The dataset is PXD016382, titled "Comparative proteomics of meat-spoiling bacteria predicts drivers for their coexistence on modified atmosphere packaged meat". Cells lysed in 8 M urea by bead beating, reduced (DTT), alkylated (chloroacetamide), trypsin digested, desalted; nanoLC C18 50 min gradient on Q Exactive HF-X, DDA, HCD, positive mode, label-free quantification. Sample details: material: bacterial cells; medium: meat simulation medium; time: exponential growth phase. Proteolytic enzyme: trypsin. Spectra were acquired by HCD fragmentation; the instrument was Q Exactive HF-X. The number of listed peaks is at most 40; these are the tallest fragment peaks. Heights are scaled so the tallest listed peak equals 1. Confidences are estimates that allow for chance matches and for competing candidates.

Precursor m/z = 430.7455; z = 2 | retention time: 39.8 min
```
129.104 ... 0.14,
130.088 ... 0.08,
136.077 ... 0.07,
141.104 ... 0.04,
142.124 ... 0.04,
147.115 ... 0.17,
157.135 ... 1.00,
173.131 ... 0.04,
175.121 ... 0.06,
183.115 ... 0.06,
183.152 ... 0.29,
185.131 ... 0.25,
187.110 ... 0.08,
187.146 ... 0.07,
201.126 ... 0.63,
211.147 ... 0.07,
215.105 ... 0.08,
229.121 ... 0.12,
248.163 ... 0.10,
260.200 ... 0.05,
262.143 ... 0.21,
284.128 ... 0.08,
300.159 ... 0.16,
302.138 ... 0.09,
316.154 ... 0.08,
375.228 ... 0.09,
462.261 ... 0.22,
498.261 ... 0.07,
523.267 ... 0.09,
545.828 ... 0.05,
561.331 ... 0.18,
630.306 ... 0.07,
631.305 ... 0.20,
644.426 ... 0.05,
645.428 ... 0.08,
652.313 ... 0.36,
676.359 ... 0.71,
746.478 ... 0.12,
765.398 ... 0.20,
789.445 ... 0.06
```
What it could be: {"ALDVSLDK": "firm, 99%"}
Modifications: none | Monoisotopic mass: 859.4651 Da | Share of listed intensity explained: 68% | Bonds covered: 7 of 7 | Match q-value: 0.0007 | Neutral mass: 859.476 Da
Annotated peaks:
  129.104 y1-H2O+
  130.088 y1-NH3+
  147.115 y1+
  157.135 a2+
  173.131 internal-SL-CO
  183.115 internal-SL-H2O
  185.131 b2+
  187.110 internal-VS
  201.126 internal-SL
  215.105 internal-DV
  229.121 internal-LD
  262.143 y2+
  284.128 internal-DVS-H2O
  300.159 b3+
  302.138 internal-DVS
  316.154 internal-SLD
  375.228 y3+
  462.261 y4+
  561.331 y5+
  676.359 y6+
  789.445 y7+